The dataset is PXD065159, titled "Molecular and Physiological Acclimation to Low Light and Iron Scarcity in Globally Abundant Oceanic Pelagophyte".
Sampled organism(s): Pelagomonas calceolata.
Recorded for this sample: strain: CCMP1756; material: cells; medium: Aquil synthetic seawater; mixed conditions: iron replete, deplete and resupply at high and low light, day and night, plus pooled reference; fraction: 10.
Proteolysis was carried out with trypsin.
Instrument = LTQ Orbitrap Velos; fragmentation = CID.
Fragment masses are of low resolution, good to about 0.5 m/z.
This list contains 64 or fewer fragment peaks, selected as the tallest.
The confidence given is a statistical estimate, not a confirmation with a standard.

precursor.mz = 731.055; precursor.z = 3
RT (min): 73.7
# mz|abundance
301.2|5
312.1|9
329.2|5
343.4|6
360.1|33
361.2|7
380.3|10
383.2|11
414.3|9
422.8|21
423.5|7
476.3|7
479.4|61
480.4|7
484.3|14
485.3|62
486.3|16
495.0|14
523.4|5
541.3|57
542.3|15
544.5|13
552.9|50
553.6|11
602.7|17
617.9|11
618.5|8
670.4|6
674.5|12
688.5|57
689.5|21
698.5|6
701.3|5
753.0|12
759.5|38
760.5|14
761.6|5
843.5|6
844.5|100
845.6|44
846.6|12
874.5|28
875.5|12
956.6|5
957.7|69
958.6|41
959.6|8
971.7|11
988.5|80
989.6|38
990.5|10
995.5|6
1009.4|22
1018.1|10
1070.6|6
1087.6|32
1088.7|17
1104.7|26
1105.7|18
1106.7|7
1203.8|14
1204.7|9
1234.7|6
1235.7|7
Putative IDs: {"[+229.1629]-LAAPFDLFVNDAFGTAHR": "99%"}
Modifications: a TMT 6/10/11-plex tag on the N-terminus
Formula: C99[13C]4H152N25[15N]O27
Calculated monoisotopic mass: 2190.1425 Da
Intensity explained: 85%
Backbone bonds with an ion: 15 of 17
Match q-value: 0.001
Precursor neutral mass: 2190.143 Da
Labelled peaks: y2 = 312.1; b1 = 343.4; y7++ = 380.3; y3 = 383.2; b2 = 414.3; b6++ = 422.8; b7++ = 479.4; y4 = 484.3; b3 = 485.3; b3 isotope = 486.3; y9++ = 495.0; y5-H2O = 523.4; y5 = 541.3; y5 isotope = 542.3; y10++ = 544.5; b8++ = 552.9; b9++ = 602.7; y11++ = 617.9; y6-H2O = 670.4; y12++ = 674.5; y6 = 688.5; y6 isotope = 689.5; y7 = 759.5; y7 isotope = 760.5; b6 = 844.5; b6 isotope = 845.6; y8 = 874.5; y8 isotope = 875.5; b7 = 957.7; b7 isotope = 958.6; y9 = 988.5; y9 isotope = 989.6; b17++ = 1009.4; y10-NH3 = 1070.6; y10 = 1087.6; y10 isotope = 1088.7; b8 = 1104.7; b8 isotope = 1105.7; b9 = 1203.8; b9 isotope = 1204.7; y11 = 1234.7